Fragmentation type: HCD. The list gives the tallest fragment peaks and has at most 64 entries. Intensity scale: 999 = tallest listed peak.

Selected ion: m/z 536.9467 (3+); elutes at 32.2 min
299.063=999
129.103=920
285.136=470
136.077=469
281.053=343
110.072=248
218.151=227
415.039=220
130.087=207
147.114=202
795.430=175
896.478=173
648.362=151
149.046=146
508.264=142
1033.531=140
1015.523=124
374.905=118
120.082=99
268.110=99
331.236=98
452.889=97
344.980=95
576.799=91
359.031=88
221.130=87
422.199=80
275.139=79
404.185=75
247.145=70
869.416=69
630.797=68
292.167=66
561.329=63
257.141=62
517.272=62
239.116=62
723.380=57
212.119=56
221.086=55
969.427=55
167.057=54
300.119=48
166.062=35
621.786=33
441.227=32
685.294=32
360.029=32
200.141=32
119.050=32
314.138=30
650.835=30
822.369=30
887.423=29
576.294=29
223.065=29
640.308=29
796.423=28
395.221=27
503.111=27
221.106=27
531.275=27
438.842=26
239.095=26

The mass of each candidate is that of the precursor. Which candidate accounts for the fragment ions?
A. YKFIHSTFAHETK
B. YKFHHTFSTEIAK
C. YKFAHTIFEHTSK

B: YKFHHTFSTEIAK. Totals of matched b and y ions: 3 for A, 12 for B and 3 for C.

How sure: very high, 99%
Ion assignments: imm H = 110.072; imm F = 120.082; y1-H2O = 129.103; y1-NH3 = 130.087; imm Y = 136.077; y1 = 147.114; y2-H2O = 200.141; y2 = 218.151; b2-NH3 = 275.139; b2 = 292.167; y3 = 331.236; FHH internal = 422.199; y9-H2O 2+ = 508.264; y9 2+ = 517.272; precursor-NH3 3+ = 531.275; y5 = 561.329; b4 = 576.294; y10-H2O 2+ = 576.799; b10-H2O 2+ = 630.797; y6 = 648.362; y12 2+ = 723.380; y7 = 795.430; y8 = 896.478; y9-H2O = 1015.523; y9 = 1033.531